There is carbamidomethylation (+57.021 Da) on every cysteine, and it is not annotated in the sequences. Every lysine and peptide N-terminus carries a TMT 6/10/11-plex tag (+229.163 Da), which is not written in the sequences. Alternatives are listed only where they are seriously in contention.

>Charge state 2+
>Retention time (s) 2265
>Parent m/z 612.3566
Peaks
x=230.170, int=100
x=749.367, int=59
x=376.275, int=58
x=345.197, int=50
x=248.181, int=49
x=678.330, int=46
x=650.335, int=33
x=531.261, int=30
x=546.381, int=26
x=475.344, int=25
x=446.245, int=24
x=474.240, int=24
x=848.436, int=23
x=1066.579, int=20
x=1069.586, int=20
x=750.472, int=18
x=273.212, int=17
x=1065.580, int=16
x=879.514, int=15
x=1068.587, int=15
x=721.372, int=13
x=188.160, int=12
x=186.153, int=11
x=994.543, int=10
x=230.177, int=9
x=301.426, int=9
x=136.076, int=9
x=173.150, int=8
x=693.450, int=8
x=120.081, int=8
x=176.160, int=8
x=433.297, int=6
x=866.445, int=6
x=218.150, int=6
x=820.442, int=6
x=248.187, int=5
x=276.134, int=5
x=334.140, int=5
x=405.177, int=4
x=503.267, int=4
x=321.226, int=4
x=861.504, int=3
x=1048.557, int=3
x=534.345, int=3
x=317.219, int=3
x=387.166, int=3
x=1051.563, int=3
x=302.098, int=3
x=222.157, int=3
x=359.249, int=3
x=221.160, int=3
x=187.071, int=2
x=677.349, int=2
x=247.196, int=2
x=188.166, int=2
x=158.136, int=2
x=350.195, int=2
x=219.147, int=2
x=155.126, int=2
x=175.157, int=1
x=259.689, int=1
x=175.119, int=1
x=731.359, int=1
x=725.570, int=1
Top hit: DEGFAVK (prob. 99%)
Calculated monoisotopic mass: 1222.6963 Da
Precursor mass error: +1.9 ppm
Explained intensity: 68%
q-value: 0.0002
Taxon: Mus musculus
Residues the ladder does not order: none
Fragment matches: {"y1": 376.275, "y2": 475.344, "y3": 546.381, "y4": 693.450, "y5": 750.472, "y6": 879.514, "b1": 345.197, "b2": 474.240, "b3": 531.261, "b4": 678.330, "b5": 749.367, "b6": 848.436, "y1-NH3": 359.249, "y6-H2O": 861.504, "b5-H2O": 731.359, "a2": 446.245, "a3": 503.267, "a4": 650.335, "a5": 721.372, "a6": 820.442, "int(EG)": 187.071, "int(GFA)": 276.134, "int(EGF)": 334.140, "int(EGFA)": 405.177, "imm F": 120.081, "intact tag": 230.170}

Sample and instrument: Species of origin: Mus musculus. The sample: run type: fraction series; material: hippocampus; time: 12 months of age; extract: RIPA-insoluble fraction (8 M urea, 2% SDS); tmt mix: wild type and N40K transgenic; fraction: 36. Enzyme: trypsin. Mass spectrometer Q Exactive HF, fragmentation HCD.